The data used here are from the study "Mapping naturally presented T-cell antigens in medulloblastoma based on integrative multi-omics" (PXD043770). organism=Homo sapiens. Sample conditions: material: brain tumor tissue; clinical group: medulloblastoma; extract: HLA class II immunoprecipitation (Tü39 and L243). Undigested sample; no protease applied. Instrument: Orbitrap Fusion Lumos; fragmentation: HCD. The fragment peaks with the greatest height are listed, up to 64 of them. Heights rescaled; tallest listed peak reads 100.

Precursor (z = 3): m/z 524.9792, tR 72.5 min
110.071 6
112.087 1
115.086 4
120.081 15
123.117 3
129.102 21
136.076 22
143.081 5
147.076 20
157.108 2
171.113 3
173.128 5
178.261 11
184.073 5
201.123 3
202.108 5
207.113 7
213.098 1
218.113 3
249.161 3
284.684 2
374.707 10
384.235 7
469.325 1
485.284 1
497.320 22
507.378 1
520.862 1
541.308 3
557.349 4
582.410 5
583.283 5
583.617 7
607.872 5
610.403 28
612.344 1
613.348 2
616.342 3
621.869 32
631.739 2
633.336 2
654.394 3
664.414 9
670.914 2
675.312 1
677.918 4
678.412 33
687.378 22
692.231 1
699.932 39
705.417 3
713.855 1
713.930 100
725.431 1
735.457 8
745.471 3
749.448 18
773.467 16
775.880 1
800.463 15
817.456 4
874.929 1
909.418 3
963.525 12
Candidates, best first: {"RQVLIYLARELAAG": "confident, 99%"}
Modified residues: none | Molecular formula: C71H121N21O19 | Precursor mass error: +0.6 ppm | Share of listed intensity explained: 65% | Bonds covered: 11 of 13 | Protein: Carboxypeptidase D (CPD, O75976) | Species: Homo sapiens | Observed mass: 1571.916 Da
Matched peaks:
110.071 6 n/a
112.087 1 imm R-NH3
115.086 4 int(AA-CO)
120.081 15 n/a
123.117 3 n/a
129.102 21 n/a
136.076 22 imm Y
143.081 5 int(AA)
147.076 20 y2
157.108 2 n/a
171.113 3 n/a
173.128 5 n/a
178.261 11 n/a
184.073 5 n/a
201.123 3 n/a
202.108 5 n/a
207.113 7 n/a
213.098 1 n/a
218.113 3 y3
249.161 3 b4++
284.684 2 n/a
374.707 10 n/a
384.235 7 b3
469.325 1 a4
485.284 1 n/a
497.320 22 b4
507.378 1 n/a
520.862 1 n/a
541.308 3 n/a
557.349 4 b9++
582.410 5 a5
583.283 5 n/a
583.617 7 n/a
607.872 5 n/a
610.403 28 b5
612.344 1 n/a
613.348 2 n/a
616.342 3 y6
621.869 32 b10++
631.739 2 n/a
633.336 2 n/a
654.394 3 n/a
664.414 9 n/a
670.914 2 n/a
675.312 1 n/a
677.918 4 n/a
678.412 33 b11++
687.378 22 y7
692.231 1 n/a
699.932 39 n/a
705.417 3 b12-NH3++
713.855 1 n/a
713.930 100 b12++
725.431 1 n/a
735.457 8 n/a
745.471 3 a6
749.448 18 b13++
773.467 16 b6
775.880 1 n/a
800.463 15 y8
817.456 4 n/a
874.929 1 n/a
909.418 3 n/a
963.525 12 y9